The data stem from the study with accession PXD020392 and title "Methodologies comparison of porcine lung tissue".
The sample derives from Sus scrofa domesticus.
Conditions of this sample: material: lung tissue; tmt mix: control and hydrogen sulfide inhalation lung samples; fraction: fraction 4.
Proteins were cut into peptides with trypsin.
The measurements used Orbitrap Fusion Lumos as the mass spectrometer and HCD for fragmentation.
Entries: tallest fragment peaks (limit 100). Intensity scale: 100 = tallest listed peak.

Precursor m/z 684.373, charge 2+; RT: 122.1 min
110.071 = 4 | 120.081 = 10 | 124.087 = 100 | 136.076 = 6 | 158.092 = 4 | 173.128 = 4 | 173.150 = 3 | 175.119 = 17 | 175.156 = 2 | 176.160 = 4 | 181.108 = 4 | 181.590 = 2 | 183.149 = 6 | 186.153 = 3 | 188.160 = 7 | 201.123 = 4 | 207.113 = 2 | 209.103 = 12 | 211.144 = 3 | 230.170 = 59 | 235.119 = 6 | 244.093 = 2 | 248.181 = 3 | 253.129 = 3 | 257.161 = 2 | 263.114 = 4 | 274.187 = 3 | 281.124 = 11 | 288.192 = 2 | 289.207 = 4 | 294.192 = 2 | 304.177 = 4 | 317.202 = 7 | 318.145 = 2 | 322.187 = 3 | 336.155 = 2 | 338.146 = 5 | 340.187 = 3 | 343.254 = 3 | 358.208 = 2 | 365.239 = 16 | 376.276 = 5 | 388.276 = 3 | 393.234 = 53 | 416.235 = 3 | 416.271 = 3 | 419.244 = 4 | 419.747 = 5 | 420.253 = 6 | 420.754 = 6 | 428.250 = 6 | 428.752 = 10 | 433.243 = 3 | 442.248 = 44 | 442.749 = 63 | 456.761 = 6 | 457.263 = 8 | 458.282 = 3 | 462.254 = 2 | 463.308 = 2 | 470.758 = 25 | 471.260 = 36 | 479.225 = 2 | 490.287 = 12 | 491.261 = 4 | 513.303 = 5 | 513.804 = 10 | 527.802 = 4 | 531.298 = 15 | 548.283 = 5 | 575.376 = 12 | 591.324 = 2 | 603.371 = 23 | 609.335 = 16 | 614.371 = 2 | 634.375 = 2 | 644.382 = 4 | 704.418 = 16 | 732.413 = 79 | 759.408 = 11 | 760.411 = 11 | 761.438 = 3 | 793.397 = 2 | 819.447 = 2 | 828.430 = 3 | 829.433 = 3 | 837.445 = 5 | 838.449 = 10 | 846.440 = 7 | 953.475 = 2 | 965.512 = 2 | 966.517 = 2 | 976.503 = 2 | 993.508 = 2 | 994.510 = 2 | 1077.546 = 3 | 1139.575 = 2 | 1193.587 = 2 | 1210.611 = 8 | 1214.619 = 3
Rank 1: (tmt)-SVDLDSFTVR
Match confidence: very likely, 90%
Other contenders: none
Modifications: a TMT 6/10/11-plex tag on the N-terminus | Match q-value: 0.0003 | Neutral mass: 1366.731 Da | Order taken from the database: none
Peak assignments: 120.08 is F immonium, 158.09 is y1-NH3, 175.12 is y1, 230.17 is tag ion, 257.16 is y2-NH3, 274.19 is y2, 289.21 is a1, 317.20 is b1, 358.21 is y3-NH3, 388.28 is a2, 416.27 is b2, 531.30 is b3, 591.32 is y5-H2O, 609.34 is y5, 644.38 is b4, 759.41 is b5, 828.43 is b6-H2O, 837.45 is y7, 846.44 is b6, 965.51 is a7, 966.52 is a7 iso1, 993.51 is b7, 994.51 is b7 iso1